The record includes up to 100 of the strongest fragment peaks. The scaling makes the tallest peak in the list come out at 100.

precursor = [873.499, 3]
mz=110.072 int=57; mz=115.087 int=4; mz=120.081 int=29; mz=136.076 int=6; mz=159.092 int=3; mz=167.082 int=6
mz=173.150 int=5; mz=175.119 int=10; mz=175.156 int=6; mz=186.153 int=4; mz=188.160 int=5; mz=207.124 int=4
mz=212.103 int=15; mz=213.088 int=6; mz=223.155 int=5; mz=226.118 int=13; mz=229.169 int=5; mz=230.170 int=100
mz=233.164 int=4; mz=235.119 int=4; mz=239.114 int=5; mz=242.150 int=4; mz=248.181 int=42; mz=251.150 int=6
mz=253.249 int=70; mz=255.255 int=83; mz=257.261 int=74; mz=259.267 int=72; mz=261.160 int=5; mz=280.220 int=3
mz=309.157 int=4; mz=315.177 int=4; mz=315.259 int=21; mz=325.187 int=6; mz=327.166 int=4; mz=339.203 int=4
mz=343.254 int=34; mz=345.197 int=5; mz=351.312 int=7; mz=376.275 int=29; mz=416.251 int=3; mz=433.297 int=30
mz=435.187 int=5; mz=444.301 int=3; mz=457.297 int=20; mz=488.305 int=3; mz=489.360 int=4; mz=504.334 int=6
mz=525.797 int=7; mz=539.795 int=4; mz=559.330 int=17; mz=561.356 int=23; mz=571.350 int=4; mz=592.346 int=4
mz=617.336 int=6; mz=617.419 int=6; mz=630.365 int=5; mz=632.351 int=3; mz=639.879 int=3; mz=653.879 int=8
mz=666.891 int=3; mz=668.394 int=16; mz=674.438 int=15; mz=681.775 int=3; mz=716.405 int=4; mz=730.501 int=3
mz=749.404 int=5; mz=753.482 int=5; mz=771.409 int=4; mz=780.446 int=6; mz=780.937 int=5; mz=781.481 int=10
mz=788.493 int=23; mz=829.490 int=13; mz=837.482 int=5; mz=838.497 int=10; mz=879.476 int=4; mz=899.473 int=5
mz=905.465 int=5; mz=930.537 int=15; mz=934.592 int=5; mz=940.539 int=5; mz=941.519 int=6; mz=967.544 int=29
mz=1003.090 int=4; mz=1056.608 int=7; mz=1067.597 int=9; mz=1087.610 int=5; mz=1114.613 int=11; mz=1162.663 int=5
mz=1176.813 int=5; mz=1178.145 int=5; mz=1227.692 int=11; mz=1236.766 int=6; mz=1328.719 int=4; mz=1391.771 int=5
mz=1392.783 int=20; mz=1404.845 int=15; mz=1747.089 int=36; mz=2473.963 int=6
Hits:
1) (+229.16)-INPNIGEFLPNLHTLVLTNNR	probable
PTMs: a TMT 6/10/11-plex tag on the N-terminus; Elemental formula: C115[13C]4H193N32[15N]O33; Calculated mass: 2617.4543 Da; Share of listed intensity explained: 33%; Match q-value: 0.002
Peak identities: y1+ = 175.119; y5+ = 617.336; y6+ = 716.405; y7+ = 829.490; y8+ = 930.537; y9+ = 1067.597; y12+ = 1391.771; b1+ = 343.254; b2+ = 457.297; b4+ = 668.394; b5+ = 781.481; b6+ = 838.497; b7+ = 967.544; b8+ = 1114.613; b9+ = 1227.692; y10-H2O+ = 1162.663; a1+ = 315.259; a5+ = 753.482; int(PNI) = 325.187; imm H = 110.072; imm F = 120.081; tag ion = 230.170

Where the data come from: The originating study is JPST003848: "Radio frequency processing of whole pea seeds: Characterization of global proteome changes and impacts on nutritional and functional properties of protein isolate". In terms of species, the sample is from Lathyrus oleraceus subsp. oleraceus. Protein digestion was performed with trypsin. For these measurements the instrument was Q Exactive.